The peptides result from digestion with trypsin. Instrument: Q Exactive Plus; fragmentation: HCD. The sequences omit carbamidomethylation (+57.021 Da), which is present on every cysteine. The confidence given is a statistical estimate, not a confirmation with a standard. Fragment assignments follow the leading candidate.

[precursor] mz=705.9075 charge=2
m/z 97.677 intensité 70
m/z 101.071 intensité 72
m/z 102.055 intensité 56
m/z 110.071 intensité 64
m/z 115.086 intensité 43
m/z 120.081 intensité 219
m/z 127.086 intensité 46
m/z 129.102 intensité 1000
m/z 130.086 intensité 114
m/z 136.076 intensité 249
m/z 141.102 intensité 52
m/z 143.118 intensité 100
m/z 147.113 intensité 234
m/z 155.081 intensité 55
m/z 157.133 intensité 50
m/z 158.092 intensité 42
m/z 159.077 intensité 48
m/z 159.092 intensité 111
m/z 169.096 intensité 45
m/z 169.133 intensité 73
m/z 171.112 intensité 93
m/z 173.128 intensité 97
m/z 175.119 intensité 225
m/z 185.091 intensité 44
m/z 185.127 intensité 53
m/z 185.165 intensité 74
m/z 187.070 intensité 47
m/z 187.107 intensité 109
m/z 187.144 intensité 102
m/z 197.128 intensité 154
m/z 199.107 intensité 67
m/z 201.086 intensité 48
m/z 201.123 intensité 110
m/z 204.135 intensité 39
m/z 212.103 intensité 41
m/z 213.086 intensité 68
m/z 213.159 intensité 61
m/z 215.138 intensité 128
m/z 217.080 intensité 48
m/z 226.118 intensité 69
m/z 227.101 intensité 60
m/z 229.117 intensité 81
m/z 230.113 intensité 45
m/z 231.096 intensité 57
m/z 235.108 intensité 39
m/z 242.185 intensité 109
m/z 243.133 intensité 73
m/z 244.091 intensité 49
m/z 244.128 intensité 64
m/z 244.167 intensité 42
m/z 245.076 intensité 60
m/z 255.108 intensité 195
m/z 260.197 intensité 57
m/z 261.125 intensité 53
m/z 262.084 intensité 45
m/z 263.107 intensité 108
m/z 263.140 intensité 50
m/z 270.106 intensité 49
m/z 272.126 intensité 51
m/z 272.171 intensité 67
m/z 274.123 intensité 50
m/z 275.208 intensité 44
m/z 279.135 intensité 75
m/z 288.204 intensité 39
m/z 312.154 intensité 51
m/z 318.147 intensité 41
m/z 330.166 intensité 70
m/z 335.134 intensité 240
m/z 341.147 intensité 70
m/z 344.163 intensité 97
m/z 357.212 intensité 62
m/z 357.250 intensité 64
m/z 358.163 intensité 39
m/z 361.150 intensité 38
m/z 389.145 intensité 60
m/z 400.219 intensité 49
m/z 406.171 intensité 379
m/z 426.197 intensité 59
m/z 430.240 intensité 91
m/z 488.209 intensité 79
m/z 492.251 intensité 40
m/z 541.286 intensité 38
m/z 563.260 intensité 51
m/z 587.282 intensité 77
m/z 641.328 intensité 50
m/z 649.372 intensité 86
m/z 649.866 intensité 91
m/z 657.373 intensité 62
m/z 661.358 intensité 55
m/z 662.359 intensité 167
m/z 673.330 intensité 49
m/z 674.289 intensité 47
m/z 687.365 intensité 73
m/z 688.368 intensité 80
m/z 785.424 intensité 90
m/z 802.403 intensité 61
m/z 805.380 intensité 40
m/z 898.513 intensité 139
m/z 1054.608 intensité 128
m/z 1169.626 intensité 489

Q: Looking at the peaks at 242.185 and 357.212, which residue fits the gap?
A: Gap 115.027: aspartate (D), residue mass 115.027.

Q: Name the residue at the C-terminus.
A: Arginine (R)

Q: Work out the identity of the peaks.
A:
immonium Q	101.071
y1-NH3+	158.092
y1+	175.119
b2+	242.185
y2+	272.171
b3+	357.212
y4+	430.240
y6+	657.373
y7+	785.424
y8+	898.513
y10+	1054.608
y11+	1169.626

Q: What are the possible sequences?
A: LKDGVLQQVGTPR 99%

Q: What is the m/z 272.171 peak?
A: m/z 272.171 is due to y2+, that is, the last 2 residues (PR), charge 1+.